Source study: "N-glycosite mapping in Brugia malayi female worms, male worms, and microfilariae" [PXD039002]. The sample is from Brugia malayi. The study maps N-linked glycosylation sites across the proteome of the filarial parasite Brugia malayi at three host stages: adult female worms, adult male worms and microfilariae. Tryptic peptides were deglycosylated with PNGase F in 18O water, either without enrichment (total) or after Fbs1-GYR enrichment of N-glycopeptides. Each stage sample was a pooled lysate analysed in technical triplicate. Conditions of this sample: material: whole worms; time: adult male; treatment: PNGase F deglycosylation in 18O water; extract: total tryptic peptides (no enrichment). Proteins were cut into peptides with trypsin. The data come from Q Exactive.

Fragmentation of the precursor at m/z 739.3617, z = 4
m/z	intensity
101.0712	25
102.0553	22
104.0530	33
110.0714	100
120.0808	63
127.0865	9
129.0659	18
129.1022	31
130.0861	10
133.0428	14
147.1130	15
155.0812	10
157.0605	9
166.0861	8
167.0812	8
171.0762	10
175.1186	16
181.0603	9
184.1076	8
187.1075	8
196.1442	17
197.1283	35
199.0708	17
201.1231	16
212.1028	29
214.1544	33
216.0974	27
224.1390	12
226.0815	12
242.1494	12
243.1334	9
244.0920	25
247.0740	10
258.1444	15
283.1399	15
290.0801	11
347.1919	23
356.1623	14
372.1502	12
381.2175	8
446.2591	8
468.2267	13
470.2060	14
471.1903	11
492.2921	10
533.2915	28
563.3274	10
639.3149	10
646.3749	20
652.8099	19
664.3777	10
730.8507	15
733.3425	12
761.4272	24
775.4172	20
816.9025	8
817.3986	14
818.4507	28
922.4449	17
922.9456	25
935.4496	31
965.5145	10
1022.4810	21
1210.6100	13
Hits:
1. QLMDLENDAHKLEIPNASC(+57.02)ELSVAEK	highly likely, 90%
Calculated mass: 2953.4161 Da | Error: +0.5 ppm | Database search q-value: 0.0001 | Observed mass: 2953.418 Da | Stretches of unproven order: Q1-L2, M3-I14, P15-A17, A24-E25
Identified fragments: 147.1130 -> y1+; 347.1919 -> y3+; 446.2591 -> y4+; 533.2915 -> y5+; 646.3749 -> y6+; 775.4172 -> y7+; 935.4496 -> y8+; 468.2267 -> y8++; 1022.4810 -> y9+; 652.8099 -> y12++; 242.1494 -> b2+; 129.1022 -> y1-H2O+; 130.0861 -> y1-NH3+; 258.1444 -> y2-H2O+; 224.1390 -> b2-H2O+; 356.1623 -> b3-NH3+; 470.2060 -> b4-H2O+; 471.1903 -> b4-NH3+; 816.9025 -> b14-H2O++; 817.3986 -> b14-NH3++; 922.4449 -> b16-H2O++; 922.9456 -> b16-NH3++; 101.0712 -> a1+; 214.1544 -> a2+; 184.1076 -> int. PN-CO; 187.1075 -> int. SV; 201.1231 -> int. LS; 212.1028 -> int. PN; 216.0974 -> int. EN-CO; 226.0815 -> int. EN-H2O; 243.1334 -> int. LE; 244.0920 -> int. EN; 247.0740 -> int. MD; 283.1399 -> int. PNA; 290.0801 -> int. C(+57.02)E; 102.0553 -> immonium E; 104.0530 -> immonium M; 110.0714 -> immonium H; 133.0428 -> immonium C(cam)